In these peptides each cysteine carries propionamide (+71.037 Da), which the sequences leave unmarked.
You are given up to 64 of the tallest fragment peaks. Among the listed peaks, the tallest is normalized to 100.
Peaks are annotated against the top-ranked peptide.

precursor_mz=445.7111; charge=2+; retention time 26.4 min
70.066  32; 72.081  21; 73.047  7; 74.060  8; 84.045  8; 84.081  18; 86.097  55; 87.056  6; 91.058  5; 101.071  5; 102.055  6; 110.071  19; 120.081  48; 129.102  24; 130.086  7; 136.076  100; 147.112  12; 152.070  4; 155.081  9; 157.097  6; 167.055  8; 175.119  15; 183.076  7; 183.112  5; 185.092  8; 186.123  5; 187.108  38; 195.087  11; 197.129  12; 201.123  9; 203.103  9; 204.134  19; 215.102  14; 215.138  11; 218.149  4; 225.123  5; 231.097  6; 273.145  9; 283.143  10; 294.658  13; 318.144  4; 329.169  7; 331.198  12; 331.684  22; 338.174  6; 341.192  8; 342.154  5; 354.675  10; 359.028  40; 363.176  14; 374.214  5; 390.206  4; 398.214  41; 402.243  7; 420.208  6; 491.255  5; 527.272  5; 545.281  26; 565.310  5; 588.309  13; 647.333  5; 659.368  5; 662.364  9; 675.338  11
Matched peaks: Imm-Y = 136.076; Imm-F = 120.081; y4 = 398.214; y2-NH3 = 187.108; y5 = 545.281; y1-H2O = 129.102; y2 = 204.134; Imm-H = 110.071; Imm-K-NH3 = 84.081; y1 = 147.112; internal-GH = 195.087; y6^2 = 354.675; a2 = 155.081; y5^2 = 273.145; a1 = 84.045; y3 = 341.192; y1-NH3 = 130.086; b2 = 183.076; Imm-Q = 101.071; internal-FGH = 342.154; y2-H2O = 186.123; a3 = 318.144
Likeliest peptide: (pyro)-QAYFGHGK, probability 99%
Mods: cyclisation to pyroglutamate on the N-terminus
Molecular formula: C42H55N11O11
Mass error: -0.7 ppm
Explained intensity: 48%
Backbone bonds with an ion: 6 of 7
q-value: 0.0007
Order not shown by the fragments: Q1-A2

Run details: The sample under study is from Bos taurus. Sample details: strain: German Holstein; material: kidney cortex and medulla; medium: total mixed ration, 15% crude protein. The proteins were cleaved with trypsin. Mass spectrometer: Q Exactive HF.